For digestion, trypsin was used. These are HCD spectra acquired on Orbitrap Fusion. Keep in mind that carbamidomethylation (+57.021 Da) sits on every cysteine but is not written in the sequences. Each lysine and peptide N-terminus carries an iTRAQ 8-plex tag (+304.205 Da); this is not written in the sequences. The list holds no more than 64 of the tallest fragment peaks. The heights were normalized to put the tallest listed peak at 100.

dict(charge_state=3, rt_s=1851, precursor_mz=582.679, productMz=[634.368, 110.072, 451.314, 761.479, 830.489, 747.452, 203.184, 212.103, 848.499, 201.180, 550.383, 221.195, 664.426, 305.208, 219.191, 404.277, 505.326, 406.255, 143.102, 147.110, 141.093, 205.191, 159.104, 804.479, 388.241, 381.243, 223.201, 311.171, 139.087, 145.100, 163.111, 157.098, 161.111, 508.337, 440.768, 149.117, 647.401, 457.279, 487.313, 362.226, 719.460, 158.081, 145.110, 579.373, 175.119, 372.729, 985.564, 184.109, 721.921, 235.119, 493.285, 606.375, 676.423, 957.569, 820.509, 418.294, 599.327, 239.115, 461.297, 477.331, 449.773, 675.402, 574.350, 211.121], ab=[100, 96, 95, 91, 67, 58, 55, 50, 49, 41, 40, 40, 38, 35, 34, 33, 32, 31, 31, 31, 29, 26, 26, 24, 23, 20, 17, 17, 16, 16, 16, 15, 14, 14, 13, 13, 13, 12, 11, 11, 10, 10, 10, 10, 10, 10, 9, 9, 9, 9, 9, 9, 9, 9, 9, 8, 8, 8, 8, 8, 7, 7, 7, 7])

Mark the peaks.
H immonium (110.072) | internal PN-28 (184.109) | internal PN (212.103) | internal HP (235.119) | internal TH (239.115) | internal PNV (311.171) | y4-17^2 (372.729) | y4^2 (381.243) | b1 (406.255) | y5^2 (449.773) | y1 (451.314) | a2 (477.331) | b2-18 (487.313) | b6^2 (493.285) | b2 (505.326) | y2 (550.383) | a3 (606.375) | b3 (634.368) | y3-17 (647.401) | y3 (664.426) | a4 (719.460) | b4 (747.452) | y4 (761.479) | a5 (820.509) | b5-18 (830.489) | b5 (848.499) | a6 (957.569) | b6 (985.564)

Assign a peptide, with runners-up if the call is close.
TVELTHPNVK
Confidence: very high, 99%

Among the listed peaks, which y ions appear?
y1, y2, y3, y4 and y5.

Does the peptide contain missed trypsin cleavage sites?
There are none.

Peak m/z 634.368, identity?
m/z 634.368: b3, the first 3 residues (TVE), charge 1+.